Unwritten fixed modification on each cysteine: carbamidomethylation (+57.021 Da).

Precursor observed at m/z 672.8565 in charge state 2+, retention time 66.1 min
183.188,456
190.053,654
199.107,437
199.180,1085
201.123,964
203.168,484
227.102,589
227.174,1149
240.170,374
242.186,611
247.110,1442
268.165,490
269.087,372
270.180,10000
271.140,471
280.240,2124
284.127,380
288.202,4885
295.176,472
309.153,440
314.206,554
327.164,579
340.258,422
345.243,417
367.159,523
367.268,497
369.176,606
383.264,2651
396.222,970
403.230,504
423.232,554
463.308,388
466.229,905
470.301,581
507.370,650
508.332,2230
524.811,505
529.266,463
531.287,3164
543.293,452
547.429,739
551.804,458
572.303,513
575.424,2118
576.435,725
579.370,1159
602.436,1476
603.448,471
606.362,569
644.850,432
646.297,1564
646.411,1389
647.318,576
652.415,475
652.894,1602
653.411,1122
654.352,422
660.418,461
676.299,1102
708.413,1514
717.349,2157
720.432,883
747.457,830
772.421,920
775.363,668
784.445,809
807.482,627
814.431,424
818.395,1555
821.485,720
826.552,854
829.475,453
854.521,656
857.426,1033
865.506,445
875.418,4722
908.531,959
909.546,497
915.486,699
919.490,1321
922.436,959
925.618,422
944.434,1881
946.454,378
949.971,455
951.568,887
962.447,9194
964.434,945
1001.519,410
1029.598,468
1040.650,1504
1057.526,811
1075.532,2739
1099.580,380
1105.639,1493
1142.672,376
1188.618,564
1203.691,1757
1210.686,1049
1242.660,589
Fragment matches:
- 288.202: y2
- 403.230: y3
- 531.287: y5
- 717.349: y7
- 818.395: y8
- 875.418: y9
- 962.447: y10
- 1075.532: y11
- 1188.618: y12
- 270.180: b2
- 383.264: b3
- 470.301: b4
- 814.431: b8
- 944.434: y10-18
- 529.266: y11-18^2
- 242.186: a2
- 199.180: LL-28 internal
- 201.123: LS internal
- 227.174: LL internal
- 314.206: LLS internal
Peptide: [Carbamyl]-LLLSGTADGADLR
Certainty: 99%
Other contenders: n/a
PTMs: carbamylation on the N-terminus
Calculated monoisotopic mass: 1343.7045 Da
Precursor mass error: -4.5 ppm
From protein: Ankyrin repeat domain-containing protein 17 (ANKRD17, O75179)
Location: 153-165
Protein's organism: Homo sapiens
Measured neutral mass: 1343.698 Da
Order not shown by the fragments: A7-D8, G9-A10, L12-R13

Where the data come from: The analysed material came from Homo sapiens. Conditions of this sample: strain: BT-474; material: cultured breast cancer cells; extract: full proteome, hydrophilic strong anion exchange fractionation; fraction: 9. Digestion enzyme: trypsin. The method of fragmentation was HCD.